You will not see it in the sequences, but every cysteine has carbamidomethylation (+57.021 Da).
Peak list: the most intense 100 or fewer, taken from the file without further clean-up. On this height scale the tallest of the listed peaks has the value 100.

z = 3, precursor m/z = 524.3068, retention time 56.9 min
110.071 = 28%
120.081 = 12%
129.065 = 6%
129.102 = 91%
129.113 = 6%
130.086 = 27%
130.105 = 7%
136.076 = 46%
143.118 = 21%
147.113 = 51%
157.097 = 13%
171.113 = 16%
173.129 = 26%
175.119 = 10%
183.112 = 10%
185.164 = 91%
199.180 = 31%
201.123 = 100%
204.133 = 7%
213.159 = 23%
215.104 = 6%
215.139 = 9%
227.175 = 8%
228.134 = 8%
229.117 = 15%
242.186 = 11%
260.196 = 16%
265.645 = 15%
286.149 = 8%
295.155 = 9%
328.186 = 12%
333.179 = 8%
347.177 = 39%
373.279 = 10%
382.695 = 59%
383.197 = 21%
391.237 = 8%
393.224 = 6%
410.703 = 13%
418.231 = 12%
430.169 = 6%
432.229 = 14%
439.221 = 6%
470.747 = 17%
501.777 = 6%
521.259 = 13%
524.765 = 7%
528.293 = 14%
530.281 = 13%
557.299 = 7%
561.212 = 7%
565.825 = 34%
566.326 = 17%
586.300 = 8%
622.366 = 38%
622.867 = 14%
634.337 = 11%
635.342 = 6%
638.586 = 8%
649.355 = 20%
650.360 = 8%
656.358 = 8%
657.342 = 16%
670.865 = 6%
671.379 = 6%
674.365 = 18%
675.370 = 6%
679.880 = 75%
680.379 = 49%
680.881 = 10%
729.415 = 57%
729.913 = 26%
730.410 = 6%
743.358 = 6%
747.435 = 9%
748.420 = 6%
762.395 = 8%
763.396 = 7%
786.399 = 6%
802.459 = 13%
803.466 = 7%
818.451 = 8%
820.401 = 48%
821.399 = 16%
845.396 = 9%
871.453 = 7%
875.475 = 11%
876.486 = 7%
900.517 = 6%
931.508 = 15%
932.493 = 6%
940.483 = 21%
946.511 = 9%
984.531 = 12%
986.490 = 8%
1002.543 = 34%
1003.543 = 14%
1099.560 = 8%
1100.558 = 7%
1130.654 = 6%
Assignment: IVDIKAEKGEDILK
Match confidence: 0.99
Molecular formula: C70H123N17O23
Calculated monoisotopic mass: 1569.8978 Da
Error: +0.5 ppm
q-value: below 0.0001
Protein match: Aminopeptidase (BATR1942_04990, A0ABM5LW09)
Residues: 289-302
Species: Bacillus atrophaeus
Observed mass: 1569.899 Da
Marked peaks:
y1-H2O 129.102
y1-NH3 130.086
y1-H2O isotope 130.105
y1 147.113
a2 185.164
b2 213.159
y2-H2O 242.186
y2 260.196
b3 328.186
y3 373.279
y7-NH3++ 393.224
y9++ 501.777
y10++ 565.825
y10++ isotope 566.326
y11++ 622.366
y11++ isotope 622.867
b12++ 656.358
y6-NH3 657.342
y12-H2O++ 670.865
y6 674.365
y6 isotope 675.370
y12++ 679.880
y12++ isotope 680.379
y12++ 2nd isotope 680.881
y13++ 729.415
y13++ isotope 729.913
y13++ 2nd isotope 730.410
y7 802.459
y7 isotope 803.466
y8 931.508
y9-H2O 984.531
y9 1002.543
y9 isotope 1003.543
y10 1130.654

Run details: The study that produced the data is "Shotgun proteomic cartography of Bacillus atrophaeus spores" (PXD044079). The sample comes from Bacillus atrophaeus ATCC 9372. The sample: strain: ATCC 9372; material: spores; extract: SDS-PAGE single band, trypsin digest. Protein digestion was performed with trypsin. The instrument in this experiment was Q Exactive HF.